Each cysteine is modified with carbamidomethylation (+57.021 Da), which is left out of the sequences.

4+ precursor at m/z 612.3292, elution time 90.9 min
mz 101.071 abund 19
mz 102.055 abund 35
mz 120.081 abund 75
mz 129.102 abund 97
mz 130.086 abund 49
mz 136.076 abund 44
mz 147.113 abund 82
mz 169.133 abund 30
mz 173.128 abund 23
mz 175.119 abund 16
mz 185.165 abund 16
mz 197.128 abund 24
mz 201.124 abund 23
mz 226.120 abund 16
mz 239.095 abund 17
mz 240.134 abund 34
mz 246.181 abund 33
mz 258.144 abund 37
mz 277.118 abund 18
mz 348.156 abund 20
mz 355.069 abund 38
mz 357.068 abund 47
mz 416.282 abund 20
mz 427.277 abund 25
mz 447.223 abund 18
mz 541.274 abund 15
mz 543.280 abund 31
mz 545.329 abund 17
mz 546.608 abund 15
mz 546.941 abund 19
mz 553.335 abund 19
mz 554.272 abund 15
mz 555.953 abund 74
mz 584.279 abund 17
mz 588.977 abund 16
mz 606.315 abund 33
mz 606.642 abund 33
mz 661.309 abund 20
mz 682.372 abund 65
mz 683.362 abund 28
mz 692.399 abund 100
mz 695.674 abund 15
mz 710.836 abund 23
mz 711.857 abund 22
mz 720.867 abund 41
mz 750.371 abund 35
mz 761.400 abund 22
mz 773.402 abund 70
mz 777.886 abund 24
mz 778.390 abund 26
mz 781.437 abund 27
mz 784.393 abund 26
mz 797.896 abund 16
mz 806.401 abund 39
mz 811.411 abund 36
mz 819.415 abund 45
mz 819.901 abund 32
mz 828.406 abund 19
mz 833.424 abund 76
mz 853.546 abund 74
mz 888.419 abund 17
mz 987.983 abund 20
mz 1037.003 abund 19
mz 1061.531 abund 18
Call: unknown
Neutral mass: 2445.288 Da

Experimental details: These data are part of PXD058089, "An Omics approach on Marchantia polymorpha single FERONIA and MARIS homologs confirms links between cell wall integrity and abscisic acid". Source species: Marchantia polymorpha. Conditions of this sample: run type: fraction series; material: thallus with rhizoids; pooled conditions: Tak-1, Tak-2, Mpfer-1, Mpmri-1; extract: strong cation exchange fractionation; fraction: SCX fraction 8. Digestion protease: trypsin. Instrument: Q Exactive Plus; fragmentation: HCD.